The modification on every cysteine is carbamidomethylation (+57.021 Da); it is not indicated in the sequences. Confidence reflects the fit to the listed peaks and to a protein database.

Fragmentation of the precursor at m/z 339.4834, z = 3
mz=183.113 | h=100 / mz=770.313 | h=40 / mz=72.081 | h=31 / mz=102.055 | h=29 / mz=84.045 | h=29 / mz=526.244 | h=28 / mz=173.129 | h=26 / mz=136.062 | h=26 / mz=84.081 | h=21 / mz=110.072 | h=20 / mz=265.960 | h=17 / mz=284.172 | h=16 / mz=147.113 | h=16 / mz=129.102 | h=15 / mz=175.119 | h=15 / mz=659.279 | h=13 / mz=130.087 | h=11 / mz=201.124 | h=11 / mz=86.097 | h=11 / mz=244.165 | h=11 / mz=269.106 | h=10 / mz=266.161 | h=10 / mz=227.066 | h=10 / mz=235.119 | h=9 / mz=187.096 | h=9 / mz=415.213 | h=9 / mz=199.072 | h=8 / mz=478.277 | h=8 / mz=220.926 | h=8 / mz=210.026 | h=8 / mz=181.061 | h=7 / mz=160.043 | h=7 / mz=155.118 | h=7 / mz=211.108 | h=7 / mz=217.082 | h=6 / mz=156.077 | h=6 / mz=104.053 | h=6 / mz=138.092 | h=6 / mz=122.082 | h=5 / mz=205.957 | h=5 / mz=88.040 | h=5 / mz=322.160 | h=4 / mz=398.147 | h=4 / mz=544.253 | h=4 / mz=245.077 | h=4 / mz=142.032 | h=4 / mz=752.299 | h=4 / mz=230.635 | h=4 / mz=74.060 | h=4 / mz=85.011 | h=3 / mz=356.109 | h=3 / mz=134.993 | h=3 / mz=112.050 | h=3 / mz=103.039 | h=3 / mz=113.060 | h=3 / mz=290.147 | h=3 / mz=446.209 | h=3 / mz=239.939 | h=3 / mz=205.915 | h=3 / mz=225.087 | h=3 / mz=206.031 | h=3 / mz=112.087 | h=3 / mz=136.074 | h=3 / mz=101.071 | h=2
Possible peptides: {"EVEDEMHK": "high"}
Matched intensity: 46% | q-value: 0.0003 | Protein's organism: Saccharomyces cerevisiae | Observed mass: 1015.428 Da | Order taken from the database: E1-E3
Ions assigned:
ion	m/z
y1 +K	147.113
y1 2+	74.060
y2 +H	284.172
y3 +M	415.213
y4 +E	544.253
y5 +D	659.279
y1-H2O	129.102
y1-NH3	130.087
y2-H2O	266.161
y4-H2O	526.244
y6-H2O	770.313
b2-H2O	211.108
a1	102.055
a2	201.124
int(EMH)	398.147
V immonium	72.081
E-H2O immonium	84.045
K-NH3 immonium	84.081
D immonium	88.040
M immonium	104.053
H immonium	110.072

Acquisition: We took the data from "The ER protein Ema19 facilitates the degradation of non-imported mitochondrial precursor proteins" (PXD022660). Species listed for the study: Chlamydomonas reinhardtii and Saccharomyces cerevisiae. Sample details: material: cell lysate; medium: full medium with 2% glucose; extract: GFP-Trap co-immunoprecipitation, on-bead tryptic digest. The proteins had been digested by trypsin. The peptides were measured on Q Exactive HF. These are deconvoluted peaks, so an ion of higher charge, the precursor included, can appear at its 1+ m/z.